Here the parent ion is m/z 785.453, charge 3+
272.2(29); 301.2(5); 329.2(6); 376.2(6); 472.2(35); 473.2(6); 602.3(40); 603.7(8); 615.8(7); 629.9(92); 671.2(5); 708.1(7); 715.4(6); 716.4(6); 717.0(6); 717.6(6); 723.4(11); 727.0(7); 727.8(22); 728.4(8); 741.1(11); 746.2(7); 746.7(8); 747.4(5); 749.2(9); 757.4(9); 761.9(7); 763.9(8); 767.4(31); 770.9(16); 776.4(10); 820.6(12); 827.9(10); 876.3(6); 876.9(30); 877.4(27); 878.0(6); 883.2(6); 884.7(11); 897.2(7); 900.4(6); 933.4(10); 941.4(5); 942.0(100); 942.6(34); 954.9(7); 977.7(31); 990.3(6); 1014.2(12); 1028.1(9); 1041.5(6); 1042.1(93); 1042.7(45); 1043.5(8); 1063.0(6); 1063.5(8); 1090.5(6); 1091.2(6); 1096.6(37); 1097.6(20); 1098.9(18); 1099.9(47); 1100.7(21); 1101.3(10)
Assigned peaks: y2 +PR at 272.2; y4 +AE at 472.2; y8 at 900.4; y10 +PV at 1096.6; y12^2+ +WK[TMT6plex] at 820.6; y13^2+ +I at 876.9; b1 +[TMT6plex]-V at 329.2; b4 +ASD at 602.3; b5 +I at 715.4; b7^2+ +WK[TMT6plex] at 629.9; b11^2+ at 827.9; b12^2+ +I at 884.7; b13^2+ +D at 942.0; b14^2+ +A at 977.7; b15^2+ +E at 1042.1; b16^2+ +P at 1090.5; a1 at 301.2; y11^2+ or b9^2+ at 727.8; y4 isotope at 473.2; y10 isotope at 1097.6
Proposed peptide: [TMT6plex]-VASDIWK[TMT6plex]PVLSIDAEPR
Match probability: 99%
Modified residues: a TMT 6/10/11-plex tag on the N-terminus and a TMT 6/10/11-plex tag on K7
Chemical formula: C102[13C]8H178N24[15N]2O30
Calculated mass: 2353.3411 Da
Bond coverage: 11 of 16
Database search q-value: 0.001
From protein: Chromosome alignment-maintaining phosphoprotein 1 (Champ1, Q8K327)
Location: 500-516
Taxon: Mus musculus
Observed mass: 2353.337 Da
Order not shown by the fragments: A2-D4, W6-K7, P8-V9, L10-S11

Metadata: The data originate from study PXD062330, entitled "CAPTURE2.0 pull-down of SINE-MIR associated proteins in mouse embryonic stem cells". The sample was prepared from Mus musculus. Conditions of this sample: strain: embryonic stem cells; material: cells; extract: CAPTURE2.0 biotin pull-down (biotinylated dCas9 with MIR-targeting sgRNAs). Protease for the digest: trypsin. Instrument = Orbitrap Eclipse; fragmentation = CID. The fragment scans are low resolution (about ±0.5 m/z).